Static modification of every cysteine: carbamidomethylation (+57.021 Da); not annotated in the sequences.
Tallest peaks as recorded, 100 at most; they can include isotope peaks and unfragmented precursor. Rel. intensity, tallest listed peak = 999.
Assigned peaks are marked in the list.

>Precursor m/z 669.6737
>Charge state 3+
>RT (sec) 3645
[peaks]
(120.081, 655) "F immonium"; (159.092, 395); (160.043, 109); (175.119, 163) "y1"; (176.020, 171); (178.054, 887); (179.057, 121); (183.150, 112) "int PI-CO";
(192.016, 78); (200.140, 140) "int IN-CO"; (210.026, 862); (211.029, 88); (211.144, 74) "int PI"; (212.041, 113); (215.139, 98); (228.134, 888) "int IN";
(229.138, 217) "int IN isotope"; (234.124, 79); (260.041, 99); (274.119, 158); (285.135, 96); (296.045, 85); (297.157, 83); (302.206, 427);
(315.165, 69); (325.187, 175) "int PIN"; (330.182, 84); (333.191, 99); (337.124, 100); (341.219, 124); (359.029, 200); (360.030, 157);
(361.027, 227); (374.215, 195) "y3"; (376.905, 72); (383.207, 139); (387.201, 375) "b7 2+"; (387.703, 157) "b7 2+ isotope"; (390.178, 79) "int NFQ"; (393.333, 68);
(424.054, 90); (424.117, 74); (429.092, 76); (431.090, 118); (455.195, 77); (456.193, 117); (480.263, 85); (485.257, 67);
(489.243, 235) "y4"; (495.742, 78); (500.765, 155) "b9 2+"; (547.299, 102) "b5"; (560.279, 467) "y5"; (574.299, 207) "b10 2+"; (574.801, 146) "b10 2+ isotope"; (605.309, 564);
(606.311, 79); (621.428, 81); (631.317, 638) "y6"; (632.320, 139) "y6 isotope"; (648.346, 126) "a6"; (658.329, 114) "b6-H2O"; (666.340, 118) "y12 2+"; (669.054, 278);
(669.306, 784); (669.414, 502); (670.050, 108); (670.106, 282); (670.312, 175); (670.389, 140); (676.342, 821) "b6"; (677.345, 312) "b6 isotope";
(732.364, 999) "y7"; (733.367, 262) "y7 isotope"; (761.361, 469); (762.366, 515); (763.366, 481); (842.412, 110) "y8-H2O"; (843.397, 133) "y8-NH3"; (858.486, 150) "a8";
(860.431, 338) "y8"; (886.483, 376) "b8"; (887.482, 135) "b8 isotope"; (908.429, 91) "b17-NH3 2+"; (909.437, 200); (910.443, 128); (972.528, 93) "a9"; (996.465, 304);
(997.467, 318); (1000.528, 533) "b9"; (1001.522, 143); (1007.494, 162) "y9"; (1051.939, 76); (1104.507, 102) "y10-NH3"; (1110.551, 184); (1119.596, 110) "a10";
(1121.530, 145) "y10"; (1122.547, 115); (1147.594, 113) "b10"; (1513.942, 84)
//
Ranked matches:
1) YRGGLEPINFQTAADQAR - 99%
Mods: none
Theoretical neutral mass: 2005.9970 Da
Precursor mass error: +1.1 ppm
Bond coverage: 12 of 17
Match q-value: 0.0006
Peptide ends: one end was not made by the enzyme

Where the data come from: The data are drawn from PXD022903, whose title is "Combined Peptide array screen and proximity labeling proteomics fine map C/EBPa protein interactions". The sample analysed here came from Homo sapiens. Recorded for this sample: strain: NB4; material: cells; extract: neutravidin pulldown of biotinylated proteins; method: BioID, label-free DDA, Q Exactive HF-X. Proteins were proteolysed with trypsin. Precursor fragmentation: HCD.